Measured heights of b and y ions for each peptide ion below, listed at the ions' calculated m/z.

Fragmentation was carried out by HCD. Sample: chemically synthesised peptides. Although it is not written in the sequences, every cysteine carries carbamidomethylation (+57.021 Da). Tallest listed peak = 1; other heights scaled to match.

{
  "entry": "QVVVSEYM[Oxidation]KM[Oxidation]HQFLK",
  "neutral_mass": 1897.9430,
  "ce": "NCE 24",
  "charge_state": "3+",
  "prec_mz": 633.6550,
  "mass": [147.113, 228.134, 327.203, 629.310, 693.831, 737.347, 786.881, 805.409, 836.415, 885.950],
  "I": [0.06, 0.21, 0.06, 0.09, 0.09, 0.91, 0.62, 0.06, 1.00, 0.06],
  "annotation": ["y1", "b2", "b3", "y9++", "y10++", "y11++", "y12++", "b7", "y13++", "y14++"]
}

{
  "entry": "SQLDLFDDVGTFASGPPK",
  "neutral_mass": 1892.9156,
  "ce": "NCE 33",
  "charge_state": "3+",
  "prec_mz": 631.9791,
  "mass": [147.113, 216.098, 244.166, 329.182, 341.218, 352.192, 398.240, 444.209, 485.272, 556.309, 557.293, 669.322, 703.377, 704.361, 804.425, 819.388, 861.446, 934.415, 960.515, 1033.484, 1075.542, 1190.569, 1191.553],
  "I": [0.12, 0.80, 0.18, 0.15, 0.69, 0.06, 0.39, 0.28, 0.45, 0.58, 0.20, 0.02, 0.48, 0.23, 0.21, 0.05, 1.00, 0.19, 0.12, 0.03, 0.04, 0.05, 0.04],
  "annotation": ["y1", "b2", "y2", "b3", "y3", "y7++", "y4", "b4", "y5", "y6", "b5", "y13++", "y7", "b6", "y8", "b7", "y9", "b8", "y10", "b9", "y11", "y12", "b11"]
}

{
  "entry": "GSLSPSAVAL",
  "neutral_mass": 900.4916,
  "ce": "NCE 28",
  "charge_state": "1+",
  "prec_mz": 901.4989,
  "mass": [203.139, 258.145, 345.177, 373.245, 442.230, 529.262, 557.329, 600.299, 644.361, 699.367, 757.445, 770.404],
  "I": [0.02, 0.05, 0.16, 0.01, 0.28, 0.07, 1.00, 0.33, 0.14, 0.56, 0.02, 0.26],
  "annotation": ["y2", "b3", "b4", "y4", "b5", "b6", "y6", "b7", "y7", "b8", "y8", "b9"]
}

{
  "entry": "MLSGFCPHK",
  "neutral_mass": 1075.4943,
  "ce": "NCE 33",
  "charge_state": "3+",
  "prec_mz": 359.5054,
  "mass": [147.113, 191.116, 271.131, 284.172, 344.665, 373.176, 381.224, 541.255, 688.324, 745.345, 832.377],
  "I": [0.45, 0.04, 0.04, 0.66, 0.09, 0.07, 1.00, 0.16, 0.08, 0.21, 0.28],
  "annotation": ["y1", "y3++", "y4++", "y2", "y5++", "y6++", "y3", "y4", "y5", "y6", "y7"]
}

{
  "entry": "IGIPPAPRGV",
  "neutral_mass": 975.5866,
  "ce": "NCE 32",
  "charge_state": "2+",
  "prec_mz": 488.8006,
  "mass": [171.113, 284.197, 298.679, 347.206, 428.262, 499.299, 596.352, 693.404, 863.510],
  "I": [0.03, 0.02, 0.20, 1.00, 0.07, 0.06, 0.48, 0.47, 0.02],
  "annotation": ["b2", "b3", "y6++", "y7++", "y4", "y5", "y6", "y7", "y9"]
}

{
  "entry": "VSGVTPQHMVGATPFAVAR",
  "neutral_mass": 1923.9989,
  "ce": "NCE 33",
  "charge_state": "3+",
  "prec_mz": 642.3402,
  "mass": [175.119, 187.108, 244.129, 246.156, 330.695, 343.198, 345.224, 416.262, 444.245, 469.232, 563.330, 628.832, 660.383, 692.861, 741.388, 761.430, 791.912, 806.416, 832.468, 841.446, 869.956, 889.489, 913.473, 937.456, 988.557, 1036.524, 1093.546, 1119.598, 1164.583, 1256.657, 1384.715, 1481.768, 1582.816],
  "I": [0.21, 0.29, 0.25, 0.11, 0.22, 0.06, 0.08, 0.18, 0.03, 0.02, 0.17, 0.32, 0.82, 0.02, 0.48, 0.19, 0.33, 0.04, 0.12, 0.03, 0.31, 1.00, 0.47, 0.10, 0.80, 0.04, 0.02, 0.62, 0.03, 0.29, 0.06, 0.17, 0.02],
  "annotation": ["y1", "b2", "b3", "y2", "y6++", "b4", "y3", "y4", "b5", "b9++", "y5", "y12++", "y6", "y13++", "y14++", "y7", "y15++", "b8", "y8", "y16++", "y17++", "y9", "y18++", "b9", "y10", "b10", "b11", "y11", "b12", "y12", "y13", "y14", "y15"]
}

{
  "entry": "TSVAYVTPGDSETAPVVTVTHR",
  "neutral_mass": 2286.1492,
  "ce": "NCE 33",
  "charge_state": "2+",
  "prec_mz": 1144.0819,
  "mass": [175.119, 189.087, 288.155, 312.178, 359.193, 413.226, 512.294, 522.256, 613.342, 783.400, 833.923, 908.531, 979.568, 1080.616, 1209.659, 1296.691, 1468.739, 1565.792, 1666.839, 1765.908],
  "I": [0.13, 0.04, 0.17, 0.05, 0.21, 0.11, 0.04, 0.09, 0.15, 0.13, 0.07, 0.40, 0.10, 0.11, 0.05, 0.22, 0.05, 1.00, 0.27, 0.11],
  "annotation": ["y1", "b2", "b3", "y2", "b4", "y3", "y4", "b5", "y5", "y15++", "y16++", "y8", "y9", "y10", "y11", "y12", "y14", "y15", "y16", "y17"]
}

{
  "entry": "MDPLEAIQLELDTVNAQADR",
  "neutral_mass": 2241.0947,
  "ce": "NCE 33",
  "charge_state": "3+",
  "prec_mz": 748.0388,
  "mass": [175.119, 247.075, 290.146, 361.183, 489.242, 560.279, 586.254, 657.291, 674.322, 770.375, 773.390, 874.438, 898.434, 989.465, 1102.549, 1231.591],
  "I": [0.41, 0.22, 0.12, 0.14, 0.20, 0.30, 0.18, 0.48, 1.00, 0.27, 0.32, 0.46, 0.21, 0.61, 0.23, 0.23],
  "annotation": ["y1", "b2", "y2", "y3", "y4", "y5", "b5", "b6", "y6", "b7", "y7", "y8", "b8", "y9", "y10", "y11"]
}